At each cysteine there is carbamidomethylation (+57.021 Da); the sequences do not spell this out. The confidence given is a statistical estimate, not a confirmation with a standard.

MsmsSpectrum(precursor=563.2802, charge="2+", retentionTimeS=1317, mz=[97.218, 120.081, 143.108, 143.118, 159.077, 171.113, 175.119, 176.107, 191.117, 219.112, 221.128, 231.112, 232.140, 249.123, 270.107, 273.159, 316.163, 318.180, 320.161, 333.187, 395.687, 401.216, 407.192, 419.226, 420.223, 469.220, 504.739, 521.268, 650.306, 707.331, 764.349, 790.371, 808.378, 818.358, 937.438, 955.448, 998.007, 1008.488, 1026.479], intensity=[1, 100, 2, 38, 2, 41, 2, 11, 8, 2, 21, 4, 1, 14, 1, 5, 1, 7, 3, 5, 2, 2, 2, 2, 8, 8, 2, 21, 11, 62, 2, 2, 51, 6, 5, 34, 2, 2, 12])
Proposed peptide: VAFTGETSTGR [near certain]
Modifications: none | Molecular formula: C47H76N14O18 | Calculated monoisotopic mass: 1124.5462 Da | Error: -0.3 ppm | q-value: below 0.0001 | From protein: Aldehyde dehydrogenase family protein (MXAN_5040, Q1D2C8) | Protein positions: 236-246 | Observed mass: 1124.546 Da
Ions assigned: 175.119 = y1; 232.140 = y2; 333.187 = y3; 420.223 = y4; 521.268 = y5; 650.306 = y6; 707.331 = y7; 808.378 = y8; 955.448 = y9; 1026.479 = y10; 171.113 = b2; 318.180 = b3; 419.226 = b4; 316.163 = y3-NH3; 790.371 = y8-H2O; 395.687 = y8-H2O^2; 937.438 = y9-H2O; 469.220 = y9-H2O^2; 504.739 = y10-H2O^2; 401.216 = b4-H2O; 143.118 = a2; 159.077 = int TG; 191.117 = int AF-CO; 219.112 = int AF; 221.128 = int FT-CO; 231.112 = int FT-H2O; 249.123 = int FT; 320.161 = int AFT; 120.081 = imm(F)

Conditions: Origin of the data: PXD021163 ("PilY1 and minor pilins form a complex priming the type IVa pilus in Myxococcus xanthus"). Material from Myxococcus xanthus DK 1622 was analysed. The sample: strain: DK1622 derivative. Digest: trypsin. Instrument for these spectra: Q Exactive.